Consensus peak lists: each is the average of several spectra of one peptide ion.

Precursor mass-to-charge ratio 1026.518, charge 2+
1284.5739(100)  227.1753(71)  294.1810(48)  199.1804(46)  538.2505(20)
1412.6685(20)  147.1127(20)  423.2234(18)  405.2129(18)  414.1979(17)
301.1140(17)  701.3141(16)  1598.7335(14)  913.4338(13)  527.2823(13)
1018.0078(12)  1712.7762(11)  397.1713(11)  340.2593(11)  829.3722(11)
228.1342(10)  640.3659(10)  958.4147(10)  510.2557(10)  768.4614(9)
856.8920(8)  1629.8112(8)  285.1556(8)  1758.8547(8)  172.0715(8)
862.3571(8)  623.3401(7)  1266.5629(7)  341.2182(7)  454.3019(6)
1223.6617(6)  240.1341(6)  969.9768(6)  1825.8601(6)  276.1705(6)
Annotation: y1+ at 147.1127 | y2+ at 294.1810 | y3+ at 423.2234 | y4+ at 538.2505 | y5+ at 701.3141 | y6+ at 829.3722 | y7+ at 958.4147 | y10+ at 1284.5739 | y11+ at 1412.6685 | y13+ at 1598.7335 | y14+ at 1712.7762 | y14++ at 856.8920 | y15+ at 1825.8601 | y15++ at 913.4338 | y16++ at 969.9768 | b2+ at 227.1753 | b3+ at 340.2593 | b4+ at 454.3019 | b6+ at 640.3659 | b7+ at 768.4614 | b11+ at 1223.6617 | b14+ at 1629.8112 | b15+ at 1758.8547 | y2-H2O+ at 276.1705 | y3-H2O+ at 405.2129 | y10-H2O+ at 1266.5629 | b6-NH3+ at 623.3401 | a2+ at 199.1804 | precursor-NH3++ at 1018.0078 | int(NG) at 172.0715 | int(LN) at 228.1342 | int(LNG) at 285.1556 | int(NGE) at 301.1140 | int(LLN) at 341.2182 | int(LNGE) at 414.1979
Rank 1: ILLNGEKPTQEQYDEFK
Confidence in the match: secure
Alternative assignments: none
Modified residues: none
Elemental formula: C92H142N22O31
Share of listed intensity explained: 93%
Bond coverage: 13 of 16
Source protein: Citrate synthase (gltA, P0ABH7)
Taxon: Escherichia coli

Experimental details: The sample derives from Escherichia coli. The peptide ions were fragmented by HCD.